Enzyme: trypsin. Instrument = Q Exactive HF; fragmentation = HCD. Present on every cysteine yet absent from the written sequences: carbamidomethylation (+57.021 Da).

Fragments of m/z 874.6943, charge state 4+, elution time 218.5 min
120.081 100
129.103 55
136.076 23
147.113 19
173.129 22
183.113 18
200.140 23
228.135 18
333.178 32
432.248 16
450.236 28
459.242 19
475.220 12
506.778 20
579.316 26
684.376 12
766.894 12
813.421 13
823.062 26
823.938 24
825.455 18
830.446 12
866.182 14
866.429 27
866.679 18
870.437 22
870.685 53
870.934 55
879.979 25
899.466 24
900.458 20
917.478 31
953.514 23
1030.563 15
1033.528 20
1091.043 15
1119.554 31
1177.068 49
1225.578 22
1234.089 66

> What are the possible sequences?
QVKPTFESLNNGDCFILDVDHQIFVFVGEK
Est. probability: 99%

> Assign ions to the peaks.
imm. F 120.08
y1-H2O 129.10
y1 147.11
a2 200.14
b2 228.14
y3 333.18
y4 432.25
b8-H2O^2+ 450.24
b8^2+ 459.24
int. PTFE 475.22
b9-H2O^2+ 506.78
y5 579.32
b6-NH3 684.38
y13^2+ 766.89
b7-NH3 813.42
y7 825.46
b7 830.45
prec-NH3^4+ 870.44
prec-NH3^4+ iso1 870.69
prec-NH3^4+ iso2 870.93
y15^2+ 879.98
b8-H2O 899.47
b8-NH3 900.46
b8 917.48
y16^2+ 953.51
b9 1030.56
y17^2+ 1033.53
y18^2+ 1091.04
y19^2+ 1119.55

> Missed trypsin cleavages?
It has none.

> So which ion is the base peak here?
m/z 120.081: imm. F, the immonium ion of phenylalanine.

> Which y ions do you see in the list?
y1, y3, y4, y5, y7, y13, y15, y16, y17, y18 and y19.

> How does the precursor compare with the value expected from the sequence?
Calculation gives m/z 874.6868, hence an error of +8.6 ppm.